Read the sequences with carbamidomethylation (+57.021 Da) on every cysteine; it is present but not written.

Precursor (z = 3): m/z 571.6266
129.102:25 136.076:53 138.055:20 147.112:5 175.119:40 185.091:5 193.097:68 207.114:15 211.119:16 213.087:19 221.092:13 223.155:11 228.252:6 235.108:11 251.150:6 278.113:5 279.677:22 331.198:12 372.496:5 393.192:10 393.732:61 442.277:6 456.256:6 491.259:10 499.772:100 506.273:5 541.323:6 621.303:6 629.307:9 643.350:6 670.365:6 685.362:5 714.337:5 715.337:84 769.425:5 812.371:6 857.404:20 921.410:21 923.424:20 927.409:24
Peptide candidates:
  ARLDSGDPDVEAGVRR (confidence 0.90)
PTMs: none
Formula: C69H117N25O26
Calculated monoisotopic mass: 1711.8602 Da
Backbone bonds with an ion: 5 of 15
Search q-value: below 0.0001
Protein's organism: Caulobacter vibrioides
Measured neutral mass: 1711.858 Da
Order not shown by the fragments: A1-D4, S5-D7, P8-D9, V10-E11, A12-R15
Peak assignments: 499.772 = y(9) 2+ | 715.337 = b(7) | 393.732 = y(7) 2+ | 175.119 = y(1) | 927.409 = b(9) | 279.677 = y(5) 2+ | 213.087 = internal DP | 211.119 = b(2)-NH3 | 491.259 = y(9)-NH3 2+ | 629.307 = y(12) 2+ | 456.256 = b(4) | 670.365 = y(6)-NH3 | 541.323 = y(5)-NH3 | 185.091 = internal DP-CO | 769.425 = y(7)-NH3
Apparently also in the isolation window: GYGDQDLAM[Oxidation]R (2+, m/z 571.25): 221.092 = b(2) | 278.113 = b(3) | 393.192 = y(3) | 506.273 = y(4) | 621.303 = y(5) | 921.410 = y(8)

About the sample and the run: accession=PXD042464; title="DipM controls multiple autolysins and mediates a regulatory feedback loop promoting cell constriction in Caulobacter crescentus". The sample was prepared from Caulobacter vibrioides. Sample details: strain: NA1000 derivative; material: cells; extract: anti-FLAG co-immunoprecipitation after formaldehyde crosslinking. Protein cleavage by trypsin. The spectra come from Q Exactive Plus, and fragmentation was by HCD.